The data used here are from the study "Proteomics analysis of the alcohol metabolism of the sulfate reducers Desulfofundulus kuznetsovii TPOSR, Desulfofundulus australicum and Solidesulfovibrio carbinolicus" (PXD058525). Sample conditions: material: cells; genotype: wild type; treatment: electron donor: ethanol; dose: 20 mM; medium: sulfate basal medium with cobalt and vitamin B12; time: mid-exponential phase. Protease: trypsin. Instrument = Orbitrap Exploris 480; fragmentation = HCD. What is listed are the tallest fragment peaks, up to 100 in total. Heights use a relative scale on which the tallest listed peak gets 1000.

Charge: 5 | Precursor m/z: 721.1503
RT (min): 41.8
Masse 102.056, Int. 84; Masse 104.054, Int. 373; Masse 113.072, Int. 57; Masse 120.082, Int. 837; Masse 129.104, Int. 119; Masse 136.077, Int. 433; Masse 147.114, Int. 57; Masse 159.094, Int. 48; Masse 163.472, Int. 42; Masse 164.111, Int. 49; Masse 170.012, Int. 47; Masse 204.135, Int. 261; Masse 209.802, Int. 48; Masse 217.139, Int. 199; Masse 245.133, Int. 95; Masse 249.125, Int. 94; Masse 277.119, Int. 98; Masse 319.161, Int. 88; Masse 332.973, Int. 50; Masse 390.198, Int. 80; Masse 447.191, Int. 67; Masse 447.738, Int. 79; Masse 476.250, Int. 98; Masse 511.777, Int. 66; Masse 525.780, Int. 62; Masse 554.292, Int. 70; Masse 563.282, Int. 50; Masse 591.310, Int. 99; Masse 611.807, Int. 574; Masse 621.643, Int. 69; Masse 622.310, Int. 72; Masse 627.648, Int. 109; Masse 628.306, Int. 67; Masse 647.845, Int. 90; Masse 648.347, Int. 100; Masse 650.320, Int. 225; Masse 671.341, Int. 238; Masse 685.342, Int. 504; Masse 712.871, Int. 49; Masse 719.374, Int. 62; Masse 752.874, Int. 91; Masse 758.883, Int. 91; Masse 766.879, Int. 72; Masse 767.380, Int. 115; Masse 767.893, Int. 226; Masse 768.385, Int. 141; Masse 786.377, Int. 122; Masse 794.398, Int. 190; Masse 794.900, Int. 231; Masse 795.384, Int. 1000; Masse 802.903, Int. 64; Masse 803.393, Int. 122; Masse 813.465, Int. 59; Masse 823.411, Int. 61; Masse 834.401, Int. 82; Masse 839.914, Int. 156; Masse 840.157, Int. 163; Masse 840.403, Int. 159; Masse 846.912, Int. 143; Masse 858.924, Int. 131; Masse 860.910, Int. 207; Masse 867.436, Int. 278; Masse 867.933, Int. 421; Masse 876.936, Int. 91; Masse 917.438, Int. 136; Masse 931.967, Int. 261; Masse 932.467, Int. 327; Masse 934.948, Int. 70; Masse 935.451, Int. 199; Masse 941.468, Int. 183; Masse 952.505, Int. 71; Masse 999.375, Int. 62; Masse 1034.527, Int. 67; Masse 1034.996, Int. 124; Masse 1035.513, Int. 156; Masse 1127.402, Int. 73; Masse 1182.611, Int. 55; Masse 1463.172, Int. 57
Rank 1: MIIGRDHAGVGDFYGMFEAQ[Ammonia-loss]EIFDRIPYADGK
Posterior probability: 0.70
Alternative assignments: -
Observed mass: 3600.715 Da
Annotation: y1 147.114, y2 204.135, y3 319.161, y4 390.198, y6 650.320, y9 1034.527, y10²⁺ 591.310, y11²⁺ 647.845, y13²⁺ 767.893, y14²⁺ 803.393, y15²⁺ 867.933, y16²⁺ 941.468, b2 245.133, b7 823.411, b8²⁺ 447.738, b9²⁺ 476.250, b10²⁺ 525.780, b11²⁺ 554.292, b12²⁺ 611.807, b13²⁺ 685.342, b14²⁺ 766.879, b15²⁺ 795.384, b16²⁺ 860.910, y1-H2O 129.104, y13-H2O²⁺ 758.883, y14-H2O²⁺ 794.398, y14-NH3²⁺ 794.900, y15-H2O²⁺ 858.924, y16-H2O²⁺ 932.467, b15-H2O²⁺ 786.377, a2 217.139, internal FE-CO 249.125, internal FE 277.119, internal PYAD 447.191, imm E 102.056, imm M 104.054, imm F 120.082, imm Y 136.077, y11²⁺ 13C 648.347, b14²⁺ 13C 767.380